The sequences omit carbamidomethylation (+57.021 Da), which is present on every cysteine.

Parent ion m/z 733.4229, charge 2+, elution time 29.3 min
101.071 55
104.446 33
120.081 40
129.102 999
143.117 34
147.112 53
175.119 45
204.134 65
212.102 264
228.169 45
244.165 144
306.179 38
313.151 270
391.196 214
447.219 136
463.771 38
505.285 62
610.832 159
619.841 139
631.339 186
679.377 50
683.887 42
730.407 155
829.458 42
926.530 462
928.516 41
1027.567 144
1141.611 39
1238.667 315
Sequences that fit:
* VKPNTPVVAIGADGK [near certain, 99%]
Molecular formula: C65H112N18O20; Calculated monoisotopic mass: 1464.8300 Da; Precursor error: +0.8 ppm; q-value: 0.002
What each peak is:
147.112 y1
204.134 y2
447.219 y5
631.339 y7
730.407 y8
926.530 y10
463.771 y10^2+
1027.567 y11
1141.611 y12
1238.667 y13
619.841 y13^2+
683.887 y14^2+
228.169 b2
129.102 y1-18
505.285 y11-18^2+
610.832 y13-18^2+
212.102 int. PN
313.151 int. PNT

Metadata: The proteins underwent trypsin digestion. Fragmentation: HCD; instrument: Q Exactive.